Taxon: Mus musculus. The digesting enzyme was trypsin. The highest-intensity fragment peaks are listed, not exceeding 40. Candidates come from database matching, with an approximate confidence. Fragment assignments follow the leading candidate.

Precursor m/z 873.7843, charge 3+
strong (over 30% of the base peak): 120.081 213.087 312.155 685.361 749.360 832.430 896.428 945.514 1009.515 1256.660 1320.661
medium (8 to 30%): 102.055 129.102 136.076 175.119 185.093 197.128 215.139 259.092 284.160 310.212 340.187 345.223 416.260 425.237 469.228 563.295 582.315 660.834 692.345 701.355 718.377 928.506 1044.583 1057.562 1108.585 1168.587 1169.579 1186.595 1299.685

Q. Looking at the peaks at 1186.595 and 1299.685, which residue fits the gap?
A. The two peaks differ by 113.090; this matches leucine or isoleucine (L/I), residue mass 113.084.

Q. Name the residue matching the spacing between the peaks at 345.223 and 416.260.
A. The step is 71.037; alanine (A) has residue mass 71.037 and matches it.

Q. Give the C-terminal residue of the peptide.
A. Arginine, symbol R.

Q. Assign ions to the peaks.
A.
175.119,y1+
345.223,y3+
416.260,y4+
563.295,y5+
692.345,y6+
749.360,y7+
896.428,y8+
1009.515,y9+
1108.585,y10+
1320.661,y12+
660.834,y12++
215.139,b2+
718.377,b6+
928.506,b8+
1057.562,b9+
1186.595,b10+
1299.685,b11+
685.361,y7-CH4SO+
832.430,y8-CH4SO+
945.514,y9-CH4SO+
1044.583,y10-CH4SO+
1256.660,y12-CH4SO+
197.128,b2-H2O+
310.212,b3-H2O+
701.355,b6-NH3+
1168.587,b10-H2O+
1169.579,b10-NH3+
185.093,PD-CO internal
213.087,PD internal
259.092,EE internal
312.155,PDV internal
340.187,PLE internal
425.237,LPDV internal
469.228,PLEE internal
582.315,PLEEL internal
102.055,Imm-E
120.081,Imm-F

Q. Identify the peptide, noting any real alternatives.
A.
1. LTLFENPLEELPDVLFGEM[Oxidation]AGLR (prob. 99%)